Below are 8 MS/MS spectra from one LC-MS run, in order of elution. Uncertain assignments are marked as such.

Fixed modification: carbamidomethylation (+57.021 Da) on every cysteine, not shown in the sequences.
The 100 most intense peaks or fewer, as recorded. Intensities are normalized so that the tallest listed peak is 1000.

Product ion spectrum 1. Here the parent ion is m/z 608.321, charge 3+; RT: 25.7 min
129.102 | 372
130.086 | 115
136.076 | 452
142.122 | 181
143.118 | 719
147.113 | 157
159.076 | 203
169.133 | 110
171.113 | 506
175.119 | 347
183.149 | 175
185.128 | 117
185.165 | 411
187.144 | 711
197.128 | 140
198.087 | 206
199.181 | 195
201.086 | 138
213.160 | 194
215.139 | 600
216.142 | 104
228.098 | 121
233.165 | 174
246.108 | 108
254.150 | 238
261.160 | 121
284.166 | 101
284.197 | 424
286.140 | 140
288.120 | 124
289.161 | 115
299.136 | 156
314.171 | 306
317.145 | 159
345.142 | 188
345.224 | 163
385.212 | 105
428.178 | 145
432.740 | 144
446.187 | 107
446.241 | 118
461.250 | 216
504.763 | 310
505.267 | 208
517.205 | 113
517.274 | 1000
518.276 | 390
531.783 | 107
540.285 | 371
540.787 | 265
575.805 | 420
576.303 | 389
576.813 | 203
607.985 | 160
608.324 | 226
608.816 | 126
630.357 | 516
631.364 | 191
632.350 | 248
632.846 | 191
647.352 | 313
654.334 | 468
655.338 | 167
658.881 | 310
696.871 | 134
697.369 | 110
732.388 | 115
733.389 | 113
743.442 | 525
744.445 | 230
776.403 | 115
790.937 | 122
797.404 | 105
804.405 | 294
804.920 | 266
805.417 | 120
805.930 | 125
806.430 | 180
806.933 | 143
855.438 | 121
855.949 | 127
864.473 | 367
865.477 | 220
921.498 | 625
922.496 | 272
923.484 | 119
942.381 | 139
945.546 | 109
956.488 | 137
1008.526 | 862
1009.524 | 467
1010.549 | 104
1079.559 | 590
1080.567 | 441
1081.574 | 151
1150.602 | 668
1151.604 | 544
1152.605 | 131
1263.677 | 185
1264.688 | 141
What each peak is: [(175.119, "y1 +R"), (446.241, "y4 +AAE"), (517.274, "y5 +A"), (654.334, "y6 +H"), (864.473, "y8 +PI"), (432.740, "y8 2+"), (921.498, "y9 +G"), (461.250, "y9 2+"), (1008.526, "y10 +S"), (504.763, "y10 2+"), (1079.559, "y11 +A"), (540.285, "y11 2+"), (1150.602, "y12 +A"), (575.805, "y12 2+"), (1263.677, "y13 +L"), (632.350, "y13 2+"), (696.871, "y14 2+ +E"), (732.388, "y15 2+ +A"), (804.405, "y17 2+ +GS"), (215.139, "b2 +IT"), (197.128, "b2-H2O"), (254.150, "b3-H2O"), (187.144, "a2"), (607.985, "parent 3+"), (159.076, "internal TG"), (185.128, "internal LA"), (201.086, "internal AE"), (228.098, "internal TGS-H2O"), (246.108, "internal TGS"), (288.120, "internal SAE"), (314.171, "internal AEL"), (317.145, "internal TGSA"), (345.142, "internal GSAE"), (385.212, "internal AELA"), (216.142, "b2 iso1"), (505.267, "y10 2+ iso1"), (518.276, "y5 iso1"), (540.787, "y11 2+ iso1"), (576.303, "y12 2+ iso1"), (608.324, "parent 3+ iso1"), (632.846, "y13 2+ iso1"), (655.338, "y6 iso1"), (697.369, "y14 2+ iso1"), (865.477, "y8 iso1"), (922.496, "y9 iso1"), (1009.524, "y10 iso1"), (1080.567, "y11 iso1"), (1081.574, "y11 iso2"), (1151.604, "y12 iso1"), (1152.605, "y12 iso2"), (1264.688, "y13 iso1")]
Interpretation: ITGSAELAASGPIHAAAER selected as M+1
Confidence in the match: near certain, 99%
Close rivals: n/a
Mods: none; Chemical formula: C77H128N24O27; Share of listed intensity explained: 60%; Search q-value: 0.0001; Protein: Cobalamin biosynthesis protein CbiM (ANACAC_01939, B0MEE4); Precursor neutral mass: 1821.941 Da (M+1 peak); Stretches of unproven order: I1-T2, G3-S4, P12-I13, A16-E18

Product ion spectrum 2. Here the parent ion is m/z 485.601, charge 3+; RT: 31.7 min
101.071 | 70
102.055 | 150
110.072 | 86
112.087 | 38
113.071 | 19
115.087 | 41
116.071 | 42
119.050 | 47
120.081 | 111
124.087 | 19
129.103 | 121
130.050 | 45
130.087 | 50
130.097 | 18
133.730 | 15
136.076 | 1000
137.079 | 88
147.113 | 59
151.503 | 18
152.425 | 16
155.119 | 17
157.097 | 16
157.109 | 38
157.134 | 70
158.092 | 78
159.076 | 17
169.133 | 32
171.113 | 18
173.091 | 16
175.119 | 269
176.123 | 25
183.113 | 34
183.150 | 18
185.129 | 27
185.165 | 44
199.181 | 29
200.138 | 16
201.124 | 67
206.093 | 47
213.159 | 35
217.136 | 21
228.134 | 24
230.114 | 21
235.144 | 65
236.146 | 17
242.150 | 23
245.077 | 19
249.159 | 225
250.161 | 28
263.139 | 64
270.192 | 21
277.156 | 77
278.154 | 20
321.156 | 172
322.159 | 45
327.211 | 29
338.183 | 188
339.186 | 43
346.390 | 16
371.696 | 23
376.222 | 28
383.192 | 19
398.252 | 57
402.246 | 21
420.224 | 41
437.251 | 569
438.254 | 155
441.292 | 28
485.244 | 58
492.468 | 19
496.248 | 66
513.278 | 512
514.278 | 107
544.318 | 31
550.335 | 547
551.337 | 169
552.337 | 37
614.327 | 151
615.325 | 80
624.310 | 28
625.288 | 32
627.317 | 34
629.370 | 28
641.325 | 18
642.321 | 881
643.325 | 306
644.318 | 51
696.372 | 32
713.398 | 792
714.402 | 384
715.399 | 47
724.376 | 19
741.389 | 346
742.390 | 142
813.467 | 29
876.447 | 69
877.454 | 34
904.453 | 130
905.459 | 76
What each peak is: [(175.119, "y1 +R"), (338.183, "y2 +Y"), (437.251, "y3 +V"), (550.335, "y4 +I"), (713.398, "y5 +Y"), (270.192, "b2 +RL"), (327.211, "b3 +G"), (398.252, "b4 +A"), (513.278, "b5 +D"), (642.321, "b6 +E"), (741.389, "b7 +V"), (904.453, "b8 +Y"), (157.109, "y1-H2O"), (158.092, "y1-NH3"), (321.156, "y2-NH3"), (420.224, "y3-NH3"), (696.372, "y5-NH3"), (496.248, "b5-NH3"), (624.310, "b6-H2O"), (614.327, "a6"), (171.113, "internal LG"), (185.165, "internal IV-CO"), (213.159, "internal IV"), (235.144, "internal VY-CO"), (242.150, "internal LGA"), (245.077, "internal DE"), (249.159, "internal YI-CO"), (263.139, "internal VY"), (277.156, "internal YI"), (376.222, "internal VYI"), (102.055, "immonium E"), (112.087, "immonium R-NH3"), (136.076, "immonium Y"), (137.079, "immonium Y iso1"), (176.123, "y1 iso1"), (236.146, "internal VY-CO iso1"), (250.161, "internal YI-CO iso1"), (322.159, "y2-NH3 iso1"), (339.186, "y2 iso1"), (438.254, "y3 iso1"), (514.278, "b5 iso1"), (551.337, "y4 iso1"), (552.337, "y4 iso2"), (615.325, "a6 iso1"), (643.325, "b6 iso1"), (714.402, "y5 iso1"), (715.399, "y5 iso2"), (742.390, "b7 iso1"), (905.459, "b8 iso1")]
Interpretation: RLGADEVYIVYR selected as M+1
Confidence in the match: near certain, 99%
Close rivals: n/a
Mods: none; Chemical formula: C66H104N18O19; Share of listed intensity explained: 83%; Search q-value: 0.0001; Protein: Glutamate synthase (NADPH), homotetrameric (gltA, B0MGB5); Precursor neutral mass: 1453.781 Da (M+1 peak); Stretches of unproven order: R1-L2

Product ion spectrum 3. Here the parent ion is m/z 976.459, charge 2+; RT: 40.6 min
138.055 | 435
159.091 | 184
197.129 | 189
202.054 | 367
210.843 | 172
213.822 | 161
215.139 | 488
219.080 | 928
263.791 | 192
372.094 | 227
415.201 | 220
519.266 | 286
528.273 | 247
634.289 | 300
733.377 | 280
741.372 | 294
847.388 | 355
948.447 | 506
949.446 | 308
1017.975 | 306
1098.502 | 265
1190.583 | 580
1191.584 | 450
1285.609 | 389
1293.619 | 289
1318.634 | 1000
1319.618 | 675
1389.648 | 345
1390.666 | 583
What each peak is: [(519.266, "y4"), (634.289, "y5 +D"), (847.388, "y7 +NV"), (948.447, "y8 +T"), (1190.583, "y10 +EI"), (1318.634, "y12 +GA"), (1389.648, "y13 +A"), (219.080, "b2 +AM(ox)"), (415.201, "b4-H2O"), (197.129, "internal IT-H2O"), (215.139, "internal IT"), (159.091, "immonium W"), (949.446, "y8 iso1"), (1191.584, "y10 iso1")]
Interpretation: AM(ox)ITEAGAEITNVDEWGK selected as M+1
Confidence in the match: very likely, 90%
Close rivals: n/a
Mods: oxidation on M2; Chemical formula: C83H131N21O31S; Share of listed intensity explained: 56%; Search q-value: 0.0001; Protein: Small ribosomal subunit protein bS6 (rpsF, B0MFR1); Precursor neutral mass: 1950.903 Da (M+1 peak); Stretches of unproven order: A1-M2, I3-E5, G7-A8, E9-I10, N12-V13, E15-K18

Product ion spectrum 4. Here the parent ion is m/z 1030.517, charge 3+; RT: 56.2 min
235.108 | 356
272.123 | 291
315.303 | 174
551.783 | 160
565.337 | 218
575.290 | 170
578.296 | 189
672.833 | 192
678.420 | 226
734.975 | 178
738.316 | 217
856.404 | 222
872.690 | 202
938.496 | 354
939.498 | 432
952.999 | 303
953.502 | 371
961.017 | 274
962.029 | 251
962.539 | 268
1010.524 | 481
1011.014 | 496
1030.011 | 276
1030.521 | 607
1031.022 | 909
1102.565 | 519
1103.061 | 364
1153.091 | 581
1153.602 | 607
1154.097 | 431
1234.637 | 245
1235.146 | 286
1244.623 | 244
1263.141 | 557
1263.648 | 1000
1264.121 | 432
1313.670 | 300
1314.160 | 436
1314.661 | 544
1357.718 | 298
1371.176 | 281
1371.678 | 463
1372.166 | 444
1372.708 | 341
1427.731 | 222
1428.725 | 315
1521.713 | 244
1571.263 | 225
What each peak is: [(952.999, "y17 2+"), (1010.524, "y18 2+ +D"), (1102.565, "y20 2+ +AI"), (1153.091, "y21 2+ +T"), (1234.637, "y22 2+ +Y"), (1263.141, "y23 2+ +G"), (1313.670, "y24 2+ +T"), (1371.176, "y25 2+ +D"), (1427.731, "y26 2+ +L"), (235.108, "b2 +YA"), (953.502, "y17 2+ iso1"), (1103.061, "y20 2+ iso1"), (1153.602, "y21 2+ iso1"), (1154.097, "y21 2+ iso2"), (1235.146, "y22 2+ iso1"), (1263.648, "y23 2+ iso1"), (1314.160, "y24 2+ iso1"), (1314.661, "y24 2+ iso2"), (1371.678, "y25 2+ iso1")]
Interpretation: YALDTGYTAIDTAQVYLNEEAVGEGIRR selected as M+1
Confidence in the match: very likely, 90%
Close rivals: n/a
Mods: none; Chemical formula: C135H210N36O47; Share of listed intensity explained: 49%; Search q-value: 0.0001; Protein: Oxidoreductase, aldo/keto reductase family protein (ANACAC_03167, B0MGT0); Precursor neutral mass: 3088.529 Da (M+1 peak); Stretches of unproven order: Y1-A2, A9-I10, T12-R28

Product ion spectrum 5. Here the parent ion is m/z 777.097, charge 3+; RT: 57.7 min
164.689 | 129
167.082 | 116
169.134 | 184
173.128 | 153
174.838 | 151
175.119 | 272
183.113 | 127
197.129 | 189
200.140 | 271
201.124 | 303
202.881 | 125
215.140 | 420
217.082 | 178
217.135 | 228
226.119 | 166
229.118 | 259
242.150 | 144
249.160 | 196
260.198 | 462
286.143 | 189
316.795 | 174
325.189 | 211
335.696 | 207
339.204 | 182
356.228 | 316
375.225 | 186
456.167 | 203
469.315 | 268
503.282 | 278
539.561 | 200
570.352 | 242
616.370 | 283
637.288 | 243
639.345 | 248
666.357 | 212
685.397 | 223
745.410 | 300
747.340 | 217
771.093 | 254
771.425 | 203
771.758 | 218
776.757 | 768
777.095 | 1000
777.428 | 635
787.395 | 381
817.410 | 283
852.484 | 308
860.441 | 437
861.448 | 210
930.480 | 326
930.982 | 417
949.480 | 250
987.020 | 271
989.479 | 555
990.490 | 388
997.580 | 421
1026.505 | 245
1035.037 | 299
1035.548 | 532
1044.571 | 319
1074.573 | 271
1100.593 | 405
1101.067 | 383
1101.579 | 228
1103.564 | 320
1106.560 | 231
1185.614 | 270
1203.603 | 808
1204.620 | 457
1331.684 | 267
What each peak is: [(260.198, "y2 +LK"), (375.225, "y3 +D"), (503.282, "y4 +Q"), (616.370, "y5 +L"), (745.410, "y6 +E"), (860.441, "y7 +D"), (989.479, "y8 +E"), (1203.603, "y10 +TL"), (1331.684, "y11 +K"), (666.357, "y11 2+"), (930.480, "y16 2+"), (987.020, "y17 2+ +L"), (1100.593, "y19 2+ +NI"), (356.228, "b3 +KNI"), (469.315, "b4 +L"), (570.352, "b5 +T"), (997.580, "b9"), (1035.037, "b18 2+"), (1185.614, "y10-H2O"), (226.119, "b2-NH3"), (339.204, "b3-NH3"), (771.093, "parent-NH3 3+"), (776.757, "parent 3+"), (197.129, "internal LT-H2O"), (201.124, "internal DL-CO"), (215.140, "internal LT"), (229.118, "internal DL"), (242.150, "internal LQ"), (771.425, "parent-NH3 3+ iso1"), (771.758, "parent-NH3 3+ iso2"), (777.095, "parent 3+ iso1"), (777.428, "parent 3+ iso2"), (861.448, "y7 iso1"), (930.982, "y16 2+ iso1"), (990.490, "y8 iso1"), (1035.548, "b18 2+ iso1")]
Interpretation: KNILTQEGLKTLEDELQDLK selected as M+1
Confidence in the match: near certain, 99%
Close rivals: n/a
Mods: none; Chemical formula: C101H174N26O36; Share of listed intensity explained: 62%; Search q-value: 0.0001; Protein: Transcription elongation factor GreA (greA, B0M9C3); Precursor neutral mass: 2328.269 Da (M+1 peak); Stretches of unproven order: N2-I3, Q6-L9, T11-L12, L19-K20

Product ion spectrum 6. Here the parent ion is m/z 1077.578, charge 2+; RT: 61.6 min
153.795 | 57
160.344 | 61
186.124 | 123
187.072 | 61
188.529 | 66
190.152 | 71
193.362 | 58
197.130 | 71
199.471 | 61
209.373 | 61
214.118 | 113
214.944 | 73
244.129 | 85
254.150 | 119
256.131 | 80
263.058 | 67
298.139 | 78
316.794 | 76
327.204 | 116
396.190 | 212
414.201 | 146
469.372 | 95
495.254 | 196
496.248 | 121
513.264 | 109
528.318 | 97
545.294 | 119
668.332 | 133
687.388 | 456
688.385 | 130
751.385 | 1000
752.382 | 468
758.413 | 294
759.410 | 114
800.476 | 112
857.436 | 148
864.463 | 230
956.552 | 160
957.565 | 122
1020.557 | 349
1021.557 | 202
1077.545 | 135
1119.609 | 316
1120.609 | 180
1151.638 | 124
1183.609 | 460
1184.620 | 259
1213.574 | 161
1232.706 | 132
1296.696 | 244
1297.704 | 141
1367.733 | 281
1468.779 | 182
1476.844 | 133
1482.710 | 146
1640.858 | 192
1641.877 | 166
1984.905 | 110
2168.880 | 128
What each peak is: [(751.385, "y7"), (864.463, "y8 +I"), (1020.557, "y10 +GV"), (1183.609, "y11 +Y"), (1296.696, "y12 +I"), (1367.733, "y13 +A"), (1468.779, "y14 +T"), (1640.858, "y16 +TA"), (187.072, "b2 +EG"), (414.201, "b4 +IN"), (513.264, "b5 +V"), (857.436, "b9"), (956.552, "y10-CH4SO"), (1119.609, "y11-CH4SO"), (1232.706, "y12-CH4SO"), (396.190, "b4-H2O"), (495.254, "b5-H2O"), (496.248, "b5-NH3"), (668.332, "b7-NH3"), (186.124, "internal NV-CO"), (214.118, "internal NV"), (244.129, "internal ATA"), (327.204, "internal INV"), (752.382, "y7 iso1"), (1021.557, "y10 iso1"), (1120.609, "y11-CH4SO iso1"), (1184.620, "y11 iso1"), (1297.704, "y12 iso1")]
Interpretation: EGINVTATAIYGVIPAFM(ox)AAK selected as M+1
Confidence in the match: very likely, 95%
Close rivals: EGINVTATAIYGVIP(ox)AFMAAK selected as M+1 (long shot, 5%)
Mods: oxidation on M18; Chemical formula: C98H157N23O29S; Share of listed intensity explained: 64%; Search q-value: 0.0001; Protein: Fructose-6-phosphate aldolase (ANACAC_02723, B0MGK5); Precursor neutral mass: 2153.141 Da (M+1 peak); Stretches of unproven order: E1-G2, I3-N4, T6-A7, G12-V13, P15-K21

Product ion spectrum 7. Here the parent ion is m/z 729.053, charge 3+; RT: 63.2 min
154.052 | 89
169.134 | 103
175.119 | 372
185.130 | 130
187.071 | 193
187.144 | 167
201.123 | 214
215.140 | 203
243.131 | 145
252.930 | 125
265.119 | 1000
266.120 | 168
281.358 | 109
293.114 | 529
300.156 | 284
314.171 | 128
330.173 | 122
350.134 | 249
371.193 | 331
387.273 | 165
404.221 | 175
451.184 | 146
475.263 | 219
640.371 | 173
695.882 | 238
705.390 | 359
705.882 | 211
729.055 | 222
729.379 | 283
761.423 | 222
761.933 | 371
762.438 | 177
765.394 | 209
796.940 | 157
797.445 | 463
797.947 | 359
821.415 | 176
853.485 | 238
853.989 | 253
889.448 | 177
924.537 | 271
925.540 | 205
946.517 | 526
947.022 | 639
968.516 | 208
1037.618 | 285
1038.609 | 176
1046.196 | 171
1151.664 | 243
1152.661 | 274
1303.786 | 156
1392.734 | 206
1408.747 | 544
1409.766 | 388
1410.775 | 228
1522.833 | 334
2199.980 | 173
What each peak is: [(175.119, "y1 +R"), (387.273, "y3 +IV"), (924.537, "y7"), (1037.618, "y8 +L"), (1151.664, "y9 +N"), (640.371, "y10 2+ +Q"), (1408.747, "y11 +E"), (761.423, "y12 2+ +I"), (796.940, "y13 2+ +A"), (853.485, "y14 2+ +L"), (946.517, "y16 2+ +GE"), (293.114, "b2 +YE"), (350.134, "b3 +G"), (695.882, "y11-H2O 2+"), (265.119, "a2"), (185.130, "internal LA"), (187.071, "internal EG"), (300.156, "internal GEL"), (314.171, "internal ELA"), (371.193, "internal IEQ"), (266.120, "a2 iso1"), (797.445, "y13 2+ iso1"), (797.947, "y13 2+ iso2"), (853.989, "y14 2+ iso1"), (925.540, "y7 iso1"), (947.022, "y16 2+ iso1"), (1152.661, "y9 iso1")]
Interpretation: YEGELAIEQNLDKFFIVR selected as M+1
Confidence in the match: near certain, 99%
Close rivals: n/a
Mods: none; Chemical formula: C101H154N24O30; Share of listed intensity explained: 59%; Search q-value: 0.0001; Protein: dTDP-4-dehydrorhamnose reductase (rfbD, B0MHD2); Precursor neutral mass: 2184.137 Da (M+1 peak); Stretches of unproven order: Y1-E2, D12-F15, I16-V17

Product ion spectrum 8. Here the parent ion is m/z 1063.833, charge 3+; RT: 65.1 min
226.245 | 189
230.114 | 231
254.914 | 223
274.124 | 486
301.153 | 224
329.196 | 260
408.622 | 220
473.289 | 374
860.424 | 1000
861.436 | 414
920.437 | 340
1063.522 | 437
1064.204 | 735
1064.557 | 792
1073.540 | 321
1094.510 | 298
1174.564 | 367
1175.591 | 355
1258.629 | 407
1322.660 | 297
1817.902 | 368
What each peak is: [(473.289, "y4"), (860.424, "y8"), (1073.540, "y10 +NV"), (230.114, "b2 +QT"), (301.153, "b3 +A")]
Interpretation: QTAAGTADM(ox)ISHIFENYFTNVSNADVQAR selected as M+2
Confidence in the match: toss-up, 45%
Close rivals: QTAAGTADM(ox)ISHIFEN(deam)YFTNVSNADVQAR selected as M+1 (long shot, 5%); QTAAGTADMISH(ox)IFENYFTNVSNADVQAR selected as M+2 (long shot, 5%)
Precursor neutral mass: 3188.477 Da (M+2 peak)

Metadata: Species listed for the study: Anaerostipes caccae and Pseudoramibacter alactolyticus. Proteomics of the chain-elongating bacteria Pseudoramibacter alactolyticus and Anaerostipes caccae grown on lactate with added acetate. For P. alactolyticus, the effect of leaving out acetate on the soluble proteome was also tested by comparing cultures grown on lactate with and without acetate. Conditions of this sample: material: cells; time: mid-exponential phase. The proteins had been digested by trypsin. For these measurements the instrument was Q Exactive and fragmentation was done by HCD.